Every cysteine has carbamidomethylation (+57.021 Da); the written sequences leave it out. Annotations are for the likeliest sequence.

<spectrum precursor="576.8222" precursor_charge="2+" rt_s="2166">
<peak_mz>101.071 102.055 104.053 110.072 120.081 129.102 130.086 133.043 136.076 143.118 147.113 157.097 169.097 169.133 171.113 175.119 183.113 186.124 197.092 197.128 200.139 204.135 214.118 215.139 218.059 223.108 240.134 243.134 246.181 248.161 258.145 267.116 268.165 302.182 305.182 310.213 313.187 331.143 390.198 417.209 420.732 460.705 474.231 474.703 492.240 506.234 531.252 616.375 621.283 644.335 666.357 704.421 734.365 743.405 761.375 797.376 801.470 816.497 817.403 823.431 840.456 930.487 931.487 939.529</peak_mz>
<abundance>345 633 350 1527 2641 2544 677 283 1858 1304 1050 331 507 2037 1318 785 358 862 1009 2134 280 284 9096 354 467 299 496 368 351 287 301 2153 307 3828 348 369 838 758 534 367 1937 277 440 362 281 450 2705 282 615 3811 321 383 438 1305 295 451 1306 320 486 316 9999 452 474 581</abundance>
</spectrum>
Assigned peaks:
175.119,y1 +R
743.405,y6
840.456,y7 +P
420.732,y7^2+
313.187,b3 +KSP
823.431,y7-17
417.209,b8-17^2+
102.055,imm(E)
Interpretation: KSPPEPVDKR (70%)

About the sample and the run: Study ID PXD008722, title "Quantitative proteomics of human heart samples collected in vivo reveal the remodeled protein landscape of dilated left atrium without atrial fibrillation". Organism: Homo sapiens. Sample details: material: right atrium biopsy; clinical group: mitral valve regurgitation; fraction: 10. The proteins had been digested by trypsin. The measurements used Q Exactive as the mass spectrometer and HCD for fragmentation.